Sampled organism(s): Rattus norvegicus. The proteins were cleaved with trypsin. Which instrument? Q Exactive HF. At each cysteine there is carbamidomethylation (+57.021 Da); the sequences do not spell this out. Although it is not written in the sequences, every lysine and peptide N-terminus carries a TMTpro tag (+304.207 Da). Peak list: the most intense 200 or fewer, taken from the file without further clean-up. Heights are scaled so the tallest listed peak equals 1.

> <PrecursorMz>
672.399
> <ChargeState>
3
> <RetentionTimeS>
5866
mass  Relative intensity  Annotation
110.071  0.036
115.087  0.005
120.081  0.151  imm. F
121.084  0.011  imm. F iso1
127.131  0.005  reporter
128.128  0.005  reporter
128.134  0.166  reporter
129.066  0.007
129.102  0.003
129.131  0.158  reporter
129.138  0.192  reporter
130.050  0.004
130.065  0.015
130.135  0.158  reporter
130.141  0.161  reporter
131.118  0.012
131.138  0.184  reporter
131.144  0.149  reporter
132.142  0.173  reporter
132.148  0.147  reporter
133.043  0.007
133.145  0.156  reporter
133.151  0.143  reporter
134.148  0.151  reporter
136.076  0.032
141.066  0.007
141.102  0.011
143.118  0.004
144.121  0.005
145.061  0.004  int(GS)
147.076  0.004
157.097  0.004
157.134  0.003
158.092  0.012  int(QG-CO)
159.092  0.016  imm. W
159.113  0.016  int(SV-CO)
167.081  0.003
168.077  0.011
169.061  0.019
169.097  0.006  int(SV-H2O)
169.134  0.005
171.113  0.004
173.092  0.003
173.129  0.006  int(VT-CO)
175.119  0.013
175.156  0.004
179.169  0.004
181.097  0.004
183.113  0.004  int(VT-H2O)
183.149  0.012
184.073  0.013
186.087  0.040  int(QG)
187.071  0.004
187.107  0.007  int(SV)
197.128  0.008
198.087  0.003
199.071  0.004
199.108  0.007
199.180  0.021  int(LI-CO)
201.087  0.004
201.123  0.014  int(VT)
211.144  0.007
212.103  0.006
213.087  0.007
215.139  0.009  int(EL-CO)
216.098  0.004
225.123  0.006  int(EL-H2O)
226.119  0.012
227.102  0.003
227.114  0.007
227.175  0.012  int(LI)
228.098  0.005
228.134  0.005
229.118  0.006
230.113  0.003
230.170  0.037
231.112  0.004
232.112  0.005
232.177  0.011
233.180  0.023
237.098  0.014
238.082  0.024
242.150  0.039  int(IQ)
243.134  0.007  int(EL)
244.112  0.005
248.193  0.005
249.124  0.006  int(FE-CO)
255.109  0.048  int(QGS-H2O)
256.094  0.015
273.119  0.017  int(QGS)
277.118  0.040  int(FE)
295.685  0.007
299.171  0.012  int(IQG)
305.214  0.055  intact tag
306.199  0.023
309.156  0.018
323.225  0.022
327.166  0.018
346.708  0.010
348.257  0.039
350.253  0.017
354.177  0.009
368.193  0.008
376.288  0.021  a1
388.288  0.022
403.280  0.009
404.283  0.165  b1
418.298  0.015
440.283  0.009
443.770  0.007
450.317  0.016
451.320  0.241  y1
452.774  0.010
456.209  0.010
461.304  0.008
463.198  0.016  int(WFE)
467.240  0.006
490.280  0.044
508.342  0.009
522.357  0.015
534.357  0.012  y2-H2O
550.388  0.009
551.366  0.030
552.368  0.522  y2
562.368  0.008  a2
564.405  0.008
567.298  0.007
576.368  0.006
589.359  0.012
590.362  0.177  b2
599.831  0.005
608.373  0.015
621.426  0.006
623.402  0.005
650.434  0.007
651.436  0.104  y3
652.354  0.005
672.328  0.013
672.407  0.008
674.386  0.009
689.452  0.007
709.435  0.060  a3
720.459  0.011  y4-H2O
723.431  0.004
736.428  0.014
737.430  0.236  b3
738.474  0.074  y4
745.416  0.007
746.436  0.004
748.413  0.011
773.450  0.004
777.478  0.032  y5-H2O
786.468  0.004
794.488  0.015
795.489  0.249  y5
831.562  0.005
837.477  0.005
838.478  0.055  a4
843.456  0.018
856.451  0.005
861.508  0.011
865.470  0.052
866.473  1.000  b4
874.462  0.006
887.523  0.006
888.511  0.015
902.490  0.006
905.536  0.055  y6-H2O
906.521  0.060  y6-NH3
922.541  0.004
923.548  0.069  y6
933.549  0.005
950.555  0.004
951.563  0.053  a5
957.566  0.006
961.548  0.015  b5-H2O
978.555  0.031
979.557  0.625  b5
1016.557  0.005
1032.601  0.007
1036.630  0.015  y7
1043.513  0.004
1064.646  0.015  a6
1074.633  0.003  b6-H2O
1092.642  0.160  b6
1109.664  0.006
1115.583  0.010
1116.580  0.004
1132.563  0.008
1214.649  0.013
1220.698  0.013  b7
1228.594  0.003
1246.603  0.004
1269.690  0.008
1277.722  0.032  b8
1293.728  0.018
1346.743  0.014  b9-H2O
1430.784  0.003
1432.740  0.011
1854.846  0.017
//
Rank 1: VWFELIQGSVTK - 0.99
Molecular formula: C83[13C]14H153N17[15N]4O24; Calculated mass: 2014.1748 Da; Matched intensity: 83%; Bonds covered: 11 of 11; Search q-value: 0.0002; Observed mass: 2014.175 Da; Stretches of unproven order: none